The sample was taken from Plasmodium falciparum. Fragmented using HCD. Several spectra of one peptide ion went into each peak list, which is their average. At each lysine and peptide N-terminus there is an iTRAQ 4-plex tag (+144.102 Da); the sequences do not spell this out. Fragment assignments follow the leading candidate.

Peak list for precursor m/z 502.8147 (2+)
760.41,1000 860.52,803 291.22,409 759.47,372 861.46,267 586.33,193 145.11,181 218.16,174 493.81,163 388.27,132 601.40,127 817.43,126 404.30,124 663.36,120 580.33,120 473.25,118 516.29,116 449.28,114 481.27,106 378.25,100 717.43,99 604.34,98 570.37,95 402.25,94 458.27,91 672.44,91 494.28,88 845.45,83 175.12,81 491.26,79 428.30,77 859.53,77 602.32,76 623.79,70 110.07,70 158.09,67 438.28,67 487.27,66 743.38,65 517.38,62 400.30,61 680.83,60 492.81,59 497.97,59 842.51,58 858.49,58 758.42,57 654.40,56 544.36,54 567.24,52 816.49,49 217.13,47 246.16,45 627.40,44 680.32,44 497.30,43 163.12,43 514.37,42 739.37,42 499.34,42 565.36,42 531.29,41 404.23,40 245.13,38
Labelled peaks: [(145.11, "tag ion"), (158.09, "y1-17"), (175.12, "y1"), (218.16, "a1"), (246.16, "b1"), (404.23, "b3"), (473.25, "b4-18"), (491.26, "b4"), (493.81, "p-18^2+"), (514.37, "y4"), (586.33, "b5-18"), (601.40, "y5"), (604.34, "b5"), (672.44, "y6"), (717.43, "b6"), (759.47, "y7")]
Candidates, best first:
#1 TSASIILR	99%
Modified residues: only the fixed ones
Matched intensity: 26%
Backbone bonds with an ion: 7 of 7
Order taken from the database: none